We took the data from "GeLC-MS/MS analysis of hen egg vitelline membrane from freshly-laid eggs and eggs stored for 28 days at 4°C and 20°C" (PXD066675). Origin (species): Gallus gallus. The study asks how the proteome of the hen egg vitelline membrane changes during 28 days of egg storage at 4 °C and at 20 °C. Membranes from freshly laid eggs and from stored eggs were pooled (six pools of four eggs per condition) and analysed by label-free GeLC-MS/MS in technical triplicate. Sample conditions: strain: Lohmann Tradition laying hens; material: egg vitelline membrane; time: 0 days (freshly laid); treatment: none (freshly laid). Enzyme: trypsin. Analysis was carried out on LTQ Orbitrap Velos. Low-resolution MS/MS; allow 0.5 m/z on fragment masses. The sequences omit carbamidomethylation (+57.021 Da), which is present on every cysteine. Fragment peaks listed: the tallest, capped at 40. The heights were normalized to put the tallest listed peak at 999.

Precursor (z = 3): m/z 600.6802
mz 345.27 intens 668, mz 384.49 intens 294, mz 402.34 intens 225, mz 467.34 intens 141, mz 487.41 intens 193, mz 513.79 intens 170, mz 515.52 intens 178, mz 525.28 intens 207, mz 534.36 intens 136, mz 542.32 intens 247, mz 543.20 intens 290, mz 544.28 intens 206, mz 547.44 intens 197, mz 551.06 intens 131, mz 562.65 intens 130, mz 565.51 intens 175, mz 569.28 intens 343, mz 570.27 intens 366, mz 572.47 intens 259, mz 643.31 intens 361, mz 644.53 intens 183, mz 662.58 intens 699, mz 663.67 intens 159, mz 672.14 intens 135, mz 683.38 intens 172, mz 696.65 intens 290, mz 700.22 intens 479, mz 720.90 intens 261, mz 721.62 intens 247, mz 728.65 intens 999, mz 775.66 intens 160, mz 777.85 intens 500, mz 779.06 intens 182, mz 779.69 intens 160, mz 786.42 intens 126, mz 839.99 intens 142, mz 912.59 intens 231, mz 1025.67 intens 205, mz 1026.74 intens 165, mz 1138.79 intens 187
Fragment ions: 345.27 = y3, 402.34 = y4, 515.52 = y5, 570.27 = b10^2, 643.31 = b11^2, 662.58 = y6, 663.67 = y6 iso1, 696.65 = b6, 700.22 = b12^2, 728.65 = b13^2, 775.66 = y7, 912.59 = b8, 1025.67 = b9, 1026.74 = b9 iso1, 1138.79 = b10
Best hit: NNLQLLSELLFLGTPK
Probability correct: 99%
Mass error: -0.3 ppm | Explained intensity: 51% | Cleavages seen: 7 of 15 | Protein: Slit homolog 2 protein (SLIT2, A0A8V0Y6V4) | Taxon: Gallus gallus | Neutral mass: 1799.019 Da